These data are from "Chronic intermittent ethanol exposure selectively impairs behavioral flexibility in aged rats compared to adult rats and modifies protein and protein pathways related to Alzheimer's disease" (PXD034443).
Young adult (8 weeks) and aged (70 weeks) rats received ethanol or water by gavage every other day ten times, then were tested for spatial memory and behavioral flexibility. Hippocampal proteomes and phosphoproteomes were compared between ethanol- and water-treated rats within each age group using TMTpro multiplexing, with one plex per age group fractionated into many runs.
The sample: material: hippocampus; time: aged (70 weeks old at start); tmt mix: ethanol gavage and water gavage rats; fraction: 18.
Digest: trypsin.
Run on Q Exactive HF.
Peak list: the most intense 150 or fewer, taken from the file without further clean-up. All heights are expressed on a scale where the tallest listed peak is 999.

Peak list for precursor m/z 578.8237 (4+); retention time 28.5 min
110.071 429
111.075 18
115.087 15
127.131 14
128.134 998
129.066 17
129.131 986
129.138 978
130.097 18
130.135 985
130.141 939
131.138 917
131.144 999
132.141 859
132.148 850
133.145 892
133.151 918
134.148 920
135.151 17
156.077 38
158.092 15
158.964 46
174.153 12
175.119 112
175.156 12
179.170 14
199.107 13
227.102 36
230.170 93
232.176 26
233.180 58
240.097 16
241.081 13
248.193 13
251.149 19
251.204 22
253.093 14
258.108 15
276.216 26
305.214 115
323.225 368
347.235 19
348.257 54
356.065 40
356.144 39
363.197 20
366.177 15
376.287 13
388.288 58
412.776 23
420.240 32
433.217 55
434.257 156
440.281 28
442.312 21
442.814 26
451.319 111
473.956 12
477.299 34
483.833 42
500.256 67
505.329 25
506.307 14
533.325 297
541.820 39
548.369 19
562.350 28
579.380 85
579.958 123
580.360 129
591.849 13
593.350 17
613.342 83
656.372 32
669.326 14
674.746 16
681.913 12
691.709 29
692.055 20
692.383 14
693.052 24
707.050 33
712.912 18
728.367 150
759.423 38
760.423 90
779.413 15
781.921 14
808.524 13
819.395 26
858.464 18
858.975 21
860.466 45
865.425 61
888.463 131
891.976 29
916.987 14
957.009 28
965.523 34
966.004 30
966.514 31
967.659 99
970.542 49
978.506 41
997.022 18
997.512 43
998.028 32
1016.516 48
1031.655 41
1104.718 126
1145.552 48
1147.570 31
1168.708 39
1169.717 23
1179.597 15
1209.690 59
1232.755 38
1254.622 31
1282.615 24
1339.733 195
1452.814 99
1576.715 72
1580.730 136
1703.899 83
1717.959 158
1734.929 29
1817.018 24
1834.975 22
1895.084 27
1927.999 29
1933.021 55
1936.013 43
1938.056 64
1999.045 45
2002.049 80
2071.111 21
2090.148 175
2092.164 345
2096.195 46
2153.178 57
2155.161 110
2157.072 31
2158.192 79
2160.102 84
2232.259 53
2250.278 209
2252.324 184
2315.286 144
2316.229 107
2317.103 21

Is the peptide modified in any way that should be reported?
Yes, it has a TMTpro tag on the N-terminus, oxidation on M9, a TMTpro tag on K10 and a TMTpro tag on K11.

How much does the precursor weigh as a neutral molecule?
2311.266 Da, the result of (m/z minus 1.00728) times 4.

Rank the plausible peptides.
[TMTpro]-EVPEEQEHM[Oxidation]K[TMTpro]K[TMTpro]
Confidence in the match: 0.99

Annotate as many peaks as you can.
131.144: reporter ion; 128.134: reporter ion; 129.131: reporter ion; 130.135: reporter ion; 129.138: reporter ion; 130.141: reporter ion; 134.148: reporter ion; 133.151: reporter ion; 131.138: reporter ion; 133.145: reporter ion; 132.141: reporter ion; 132.148: reporter ion; 110.071: imm H; 533.325: b2; 434.257: b1; 888.463: b5; 305.214: cleaved tag; 451.319: y1; 1016.516: b6; 1145.552: b7; 860.466: a5; 759.423: b4; 1232.755: y5-CH4SO; 1254.622: a8; 505.329: a2; 1282.615: b8; 442.312: y2 2+; 712.912: y6 2+; 111.075: imm H M+1; 135.151: reporter ion; 127.131: reporter ion

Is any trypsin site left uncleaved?
1 found, after K10.

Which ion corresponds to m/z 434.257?
The identity of the m/z 434.257 peak is b1: the first residue (E), charge 1+.

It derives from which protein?
1-acylglycerol-3-phosphate O-acyltransferase 5 (Agpat5, A0ABK0M2Y8), residues 270 to 280.

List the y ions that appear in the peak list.
y1, y2 and y6.